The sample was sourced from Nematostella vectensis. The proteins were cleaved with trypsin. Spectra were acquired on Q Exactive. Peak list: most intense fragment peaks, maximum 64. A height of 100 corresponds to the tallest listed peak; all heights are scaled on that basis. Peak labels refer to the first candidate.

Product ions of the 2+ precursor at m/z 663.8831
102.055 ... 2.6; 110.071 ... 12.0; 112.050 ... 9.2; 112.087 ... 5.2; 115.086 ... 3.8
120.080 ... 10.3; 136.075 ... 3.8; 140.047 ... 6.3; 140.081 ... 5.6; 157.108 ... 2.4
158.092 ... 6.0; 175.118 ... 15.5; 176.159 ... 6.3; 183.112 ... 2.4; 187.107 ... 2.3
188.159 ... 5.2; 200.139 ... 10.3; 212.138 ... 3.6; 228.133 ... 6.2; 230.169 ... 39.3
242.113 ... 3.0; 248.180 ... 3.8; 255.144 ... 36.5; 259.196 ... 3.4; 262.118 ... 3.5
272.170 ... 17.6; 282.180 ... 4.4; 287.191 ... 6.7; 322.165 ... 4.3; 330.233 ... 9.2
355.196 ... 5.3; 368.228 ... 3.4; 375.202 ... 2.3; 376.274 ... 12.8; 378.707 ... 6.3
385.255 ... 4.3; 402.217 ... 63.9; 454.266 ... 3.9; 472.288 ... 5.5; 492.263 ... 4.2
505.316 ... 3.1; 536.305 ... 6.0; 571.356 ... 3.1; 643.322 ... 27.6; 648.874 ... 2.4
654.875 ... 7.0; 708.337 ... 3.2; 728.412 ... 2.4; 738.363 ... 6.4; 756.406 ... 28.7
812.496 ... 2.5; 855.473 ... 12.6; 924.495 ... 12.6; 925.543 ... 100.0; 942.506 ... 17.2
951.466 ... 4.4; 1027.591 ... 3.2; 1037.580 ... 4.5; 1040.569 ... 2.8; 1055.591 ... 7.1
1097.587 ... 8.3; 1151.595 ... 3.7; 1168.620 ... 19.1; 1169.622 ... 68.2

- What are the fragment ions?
  y1 +R at 175.118, y2 +P at 272.170, y3 +L at 385.255, y4 +S at 472.288, y5 +V at 571.356, y8 +GAL at 812.496, y9 +P(+15.99) at 925.543, y10 +D at 1040.569, b1 +(+229.16)-G at 287.191, b2 +D at 402.217, b5 +P(+15.99)GA at 643.322, b6 +L at 756.406, b7 +V at 855.473, b8 +S at 942.506, b9 +L at 1055.591, y1-18 at 157.108, y1-17 at 158.092, y2-17 at 255.144, y3-17 at 368.228, y9-18^2+ at 454.266, b8-18 at 924.495, b9-18 at 1037.580, a1 at 259.196, a6 at 728.412, a9 at 1027.591, precursor-18^2+ at 654.875, int(VS) at 187.107, int(P(+15.99)GA) at 242.113, int(P(+15.99)GAL) at 355.196, R-17 immonium at 112.087, intact tag at 230.169

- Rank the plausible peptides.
  1. (+229.16)-GDP(+15.99)GALVSLPR 90%